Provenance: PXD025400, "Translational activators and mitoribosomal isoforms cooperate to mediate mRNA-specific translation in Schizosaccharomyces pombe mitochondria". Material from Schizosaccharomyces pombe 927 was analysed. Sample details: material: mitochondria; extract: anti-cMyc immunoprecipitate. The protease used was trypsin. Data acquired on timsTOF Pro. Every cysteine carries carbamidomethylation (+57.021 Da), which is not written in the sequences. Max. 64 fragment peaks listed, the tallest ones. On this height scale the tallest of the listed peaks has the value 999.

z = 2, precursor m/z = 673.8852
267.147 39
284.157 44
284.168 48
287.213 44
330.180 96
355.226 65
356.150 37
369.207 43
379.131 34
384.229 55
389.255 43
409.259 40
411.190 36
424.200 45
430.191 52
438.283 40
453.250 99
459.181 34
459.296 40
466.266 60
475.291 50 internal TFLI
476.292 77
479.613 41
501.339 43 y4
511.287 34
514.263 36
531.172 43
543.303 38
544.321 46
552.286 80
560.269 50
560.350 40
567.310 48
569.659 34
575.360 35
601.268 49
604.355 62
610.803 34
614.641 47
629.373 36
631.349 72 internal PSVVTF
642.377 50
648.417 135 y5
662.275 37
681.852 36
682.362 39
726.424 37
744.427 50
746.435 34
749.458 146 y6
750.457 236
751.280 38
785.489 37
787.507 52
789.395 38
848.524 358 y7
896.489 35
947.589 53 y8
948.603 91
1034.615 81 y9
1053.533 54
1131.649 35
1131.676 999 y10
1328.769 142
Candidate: NTPSVVTFLIQK
Match confidence: 99%
Modifications: none
Elemental formula: C62H103N15O18
Calculated mass: 1345.7606 Da
Bond coverage: 7 of 11
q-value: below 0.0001
Protein: Uncharacterized protein C23A1.02c (SPAC23A1.02c, O42841)
Observed mass: 1345.756 Da
Residues whose order the peaks leave open: N1-T2, L9-K12